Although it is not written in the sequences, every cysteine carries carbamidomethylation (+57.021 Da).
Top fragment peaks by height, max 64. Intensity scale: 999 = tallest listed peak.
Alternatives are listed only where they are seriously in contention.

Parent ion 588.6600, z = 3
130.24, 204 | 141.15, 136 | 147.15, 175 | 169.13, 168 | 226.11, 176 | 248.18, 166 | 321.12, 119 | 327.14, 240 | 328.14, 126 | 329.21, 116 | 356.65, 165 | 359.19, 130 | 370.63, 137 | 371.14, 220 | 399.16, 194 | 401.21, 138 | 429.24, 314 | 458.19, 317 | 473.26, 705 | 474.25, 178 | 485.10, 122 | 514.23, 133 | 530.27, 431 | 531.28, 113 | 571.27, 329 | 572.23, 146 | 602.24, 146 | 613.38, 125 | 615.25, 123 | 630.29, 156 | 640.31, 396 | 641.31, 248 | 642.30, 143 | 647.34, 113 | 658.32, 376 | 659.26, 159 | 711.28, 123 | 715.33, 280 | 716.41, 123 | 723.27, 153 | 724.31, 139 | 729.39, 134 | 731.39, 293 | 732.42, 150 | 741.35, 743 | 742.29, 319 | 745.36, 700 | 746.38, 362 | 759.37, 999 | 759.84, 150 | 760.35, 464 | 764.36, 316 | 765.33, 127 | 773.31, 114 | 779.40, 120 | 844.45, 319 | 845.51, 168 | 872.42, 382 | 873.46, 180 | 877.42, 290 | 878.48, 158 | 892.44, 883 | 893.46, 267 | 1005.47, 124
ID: RVDSLSTIFSQGNLVK
How sure: high, 99%
Competing matches: none found
Modifications: none
Elemental formula: C77H130N22O25
Calculated monoisotopic mass: 1762.9577 Da
Precursor mass error: +0.2 ppm
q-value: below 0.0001
Protein: SSU ribosomal protein S1P (Tery_2502, Q111W5)
Organism: Trichodesmium erythraeum
Stretches of unproven order: R1-D3, S6-T7, S10-Q11
Matched peaks:
ion	m/z
y1	147.15
y3	359.19
y4	473.26
y5	530.27
y7	745.36
y8	892.44
y9	1005.47
b3	371.14
b4	458.19
b5	571.27
b7	759.37
b8	872.42
b14^2	759.84
b7-H2O	741.35
a6	630.29
a7	731.39
y6-H2O or b6-H2O	640.31
y6 or b6	658.32
y4 13C	474.25
y5 13C	531.28
b5 13C	572.23
b7-H2O 13C	742.29
y7 13C	746.38
b8 13C	873.46
y8 13C	893.46

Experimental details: Material from Trichodesmium erythraeum IMS101 was analysed. Recorded for this sample: strain: IMS101. Enzyme: trypsin. The data come from Orbitrap Fusion. Expect fragment mass errors of up to 0.5 m/z.